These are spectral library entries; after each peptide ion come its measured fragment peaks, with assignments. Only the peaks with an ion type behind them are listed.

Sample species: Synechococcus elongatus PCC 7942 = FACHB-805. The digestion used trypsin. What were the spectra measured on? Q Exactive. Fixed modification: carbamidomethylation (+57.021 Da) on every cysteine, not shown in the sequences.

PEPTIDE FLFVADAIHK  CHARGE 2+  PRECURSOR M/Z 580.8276
110.072 184 (imm H) / 120.081 1000 (imm F) / 129.102 54 (y1-H2O) / 130.086 19 (y1-NH3) /
147.113 32 (y1) / 187.071 11 (internal-AD) / 219.149 131 (internal-FV-CO) / 233.165 499 (a2) /
247.144 51 (internal-FV) / 251.150 30 (internal-IH) / 258.108 28 (internal-ADA) / 261.159 247 (b2) /
266.161 118 (y2-H2O) / 284.171 263 (y2) / 286.139 19 (internal-VAD) / 322.187 15 (internal-AIH) /
357.176 28 (internal-VADA) / 371.192 15 (internal-ADAI) / 397.256 35 (y3) / 408.228 32 (b3) /
433.207 21 (internal-FVAD) / 468.292 55 (y4) / 583.320 36 (y5) / 636.343 11 (y6-H2O) /
654.356 134 (y6) / 753.425 76 (y7) / 882.478 12 (y8-H2O) / 900.492 97 (y8)
Confidence in the match: almost certain, 99%

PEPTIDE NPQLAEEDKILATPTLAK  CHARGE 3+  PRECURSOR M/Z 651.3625
101.071 231 (imm Q) / 102.055 120 (imm E) / 129.102 1000 (y1-H2O) / 130.086 159 (y1-NH3) /
147.113 265 (y1) / 184.108 131 (a2) / 195.076 160 (b2-NH3) / 201.123 89 (y2-NH3) /
212.103 116 (b2) / 218.150 210 (y2) / 294.181 116 (internal-PTL-H2O) / 312.191 91 (internal-PTL) /
323.135 194 (b3-NH3) / 331.233 106 (y3) / 339.202 114 (internal-PQL) / 340.161 169 (b3) /
383.229 101 (internal-LATP) / 529.334 449 (y5) / 630.381 213 (y6) / 701.418 325 (y7) /
806.959 97 (y15++) / 814.502 521 (y8) / 859.450 101 (b16-NH3++) / 927.586 129 (y9)
Confidence in the match: almost certain, 99%